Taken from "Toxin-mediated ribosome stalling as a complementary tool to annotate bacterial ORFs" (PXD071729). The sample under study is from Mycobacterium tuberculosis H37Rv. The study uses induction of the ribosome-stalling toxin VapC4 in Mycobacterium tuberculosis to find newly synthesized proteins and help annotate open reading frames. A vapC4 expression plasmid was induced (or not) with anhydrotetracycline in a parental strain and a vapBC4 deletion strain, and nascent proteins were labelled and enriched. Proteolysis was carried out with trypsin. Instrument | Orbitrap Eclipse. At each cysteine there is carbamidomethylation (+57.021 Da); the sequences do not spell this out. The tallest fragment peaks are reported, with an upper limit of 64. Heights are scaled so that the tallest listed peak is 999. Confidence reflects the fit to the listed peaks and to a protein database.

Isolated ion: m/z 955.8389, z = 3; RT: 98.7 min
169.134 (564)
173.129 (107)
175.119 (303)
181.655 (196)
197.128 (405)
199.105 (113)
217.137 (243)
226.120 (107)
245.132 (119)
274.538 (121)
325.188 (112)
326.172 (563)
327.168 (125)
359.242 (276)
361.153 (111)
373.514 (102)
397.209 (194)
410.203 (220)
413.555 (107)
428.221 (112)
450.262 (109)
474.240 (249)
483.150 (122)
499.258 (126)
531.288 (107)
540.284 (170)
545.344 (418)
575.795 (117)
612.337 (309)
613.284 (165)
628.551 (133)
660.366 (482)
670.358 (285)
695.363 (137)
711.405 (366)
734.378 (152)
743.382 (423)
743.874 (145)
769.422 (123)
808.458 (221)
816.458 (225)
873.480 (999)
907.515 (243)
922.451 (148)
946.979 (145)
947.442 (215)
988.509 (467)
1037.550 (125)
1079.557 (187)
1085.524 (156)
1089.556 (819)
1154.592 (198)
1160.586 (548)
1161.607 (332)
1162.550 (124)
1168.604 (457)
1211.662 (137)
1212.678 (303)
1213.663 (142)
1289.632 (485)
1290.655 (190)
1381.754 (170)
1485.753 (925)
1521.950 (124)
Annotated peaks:
| m/z | ion |
|---|---|
| 175.119 | y1 +R |
| 359.242 | y3 +AI |
| 545.344 | y5 +SV |
| 660.366 | y6 +D |
| 816.458 | y8 +GV |
| 873.480 | y9 +G |
| 988.509 | y10 +D |
| 1089.556 | y11 +T |
| 1160.586 | y12 +A |
| 1289.632 | y13 +E |
| 1485.753 | y15 +PV |
| 743.382 | y15++ |
| 245.132 | b2 +IM |
| 474.240 | b5 +TGA |
| 670.358 | b7 +PV |
| 1168.604 | b13 |
| 734.378 | y15-H2O++ |
| 1079.557 | b12-H2O |
| 217.137 | a2 |
| 169.134 | internal-PV-CO |
| 197.128 | internal-PV |
| 226.120 | internal-GAP |
| 325.188 | internal-GAPV |
| 326.172 | internal-PVE |
| 327.168 | internal-TGAP |
| 361.153 | internal-MTGA |
| 397.209 | internal-PVEA |
| 613.284 | internal-PVEATD |
Proposed peptide: IMTGAPVPTGATAIVPVEATDGGVDSVAIR
Certainty: 0.99
Modifications: none
Chemical formula: C124H209N33O42S
Precursor mass error: -0.2 ppm
Cleavages seen: 15 of 29
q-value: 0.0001
Organism: Mycobacterium tuberculosis
Neutral mass: 2864.495 Da